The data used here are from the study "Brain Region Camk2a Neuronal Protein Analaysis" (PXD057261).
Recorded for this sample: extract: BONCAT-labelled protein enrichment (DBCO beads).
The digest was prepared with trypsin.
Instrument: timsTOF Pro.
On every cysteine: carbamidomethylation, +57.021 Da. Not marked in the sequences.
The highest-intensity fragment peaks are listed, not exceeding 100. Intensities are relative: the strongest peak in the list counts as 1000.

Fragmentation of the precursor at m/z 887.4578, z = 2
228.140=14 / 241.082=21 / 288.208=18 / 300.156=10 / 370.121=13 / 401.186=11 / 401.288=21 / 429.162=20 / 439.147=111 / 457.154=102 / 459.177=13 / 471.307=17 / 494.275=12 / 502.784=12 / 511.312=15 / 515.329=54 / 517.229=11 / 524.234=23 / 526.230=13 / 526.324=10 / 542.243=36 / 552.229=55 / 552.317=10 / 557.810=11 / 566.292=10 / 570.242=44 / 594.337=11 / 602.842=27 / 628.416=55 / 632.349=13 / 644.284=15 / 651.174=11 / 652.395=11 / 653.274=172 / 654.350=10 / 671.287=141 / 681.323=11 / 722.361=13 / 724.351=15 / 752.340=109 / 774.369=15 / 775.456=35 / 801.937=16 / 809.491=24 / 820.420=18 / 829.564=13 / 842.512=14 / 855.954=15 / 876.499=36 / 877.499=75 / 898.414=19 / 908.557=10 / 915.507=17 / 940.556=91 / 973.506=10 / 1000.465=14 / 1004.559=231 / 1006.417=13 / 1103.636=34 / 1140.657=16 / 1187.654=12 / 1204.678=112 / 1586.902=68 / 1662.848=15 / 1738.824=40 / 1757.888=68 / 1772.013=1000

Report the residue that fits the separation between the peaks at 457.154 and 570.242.
Here the gap is 113.088, a match for leucine or isoleucine (L/I) with its residue mass of 113.084.

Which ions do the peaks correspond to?
288.208 [y2+ +LR], 401.288 [y3+ +I], 515.329 [y4+ +N], 628.416 [y5+ +I], 775.456 [y6+ +M[Oxidation]], 876.499 [y7+ +T], 1004.559 [y8+ +Q], 502.784 [y8++], 1103.636 [y9+ +V], 552.317 [y9++], 1204.678 [y10+ +T], 602.842 [y10++], 241.082 [b2+ +[Gln->pyro-Glu]-QE], 370.121 [b3+ +E], 457.154 [b4+ +S], 570.242 [b5+ +I], 671.287 [b6+ +T], 898.414 [b8+ +VQ], 940.556 [y8-CH4SO+], 494.275 [y8-NH3++], 1187.654 [y10-NH3+], 594.337 [y10-NH3++], 439.147 [b4-H2O+], 552.229 [b5-H2O+], 653.274 [b6-H2O+], 752.340 [b7-H2O+], 429.162 [a4+], 542.243 [a5+]

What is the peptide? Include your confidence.
[Gln->pyro-Glu]-QEESITVQTM[Oxidation]INILR
Match probability: 0.99
Lower-ranked matches: nothing close

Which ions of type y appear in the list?
y2, y3, y4, y5, y6, y7, y8, y9 and y10.

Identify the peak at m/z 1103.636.
Ion y9+ is the peak at m/z 1103.636: the last 9 residues (VQTMINILR), charge 1+.

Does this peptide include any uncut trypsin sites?
No site was missed.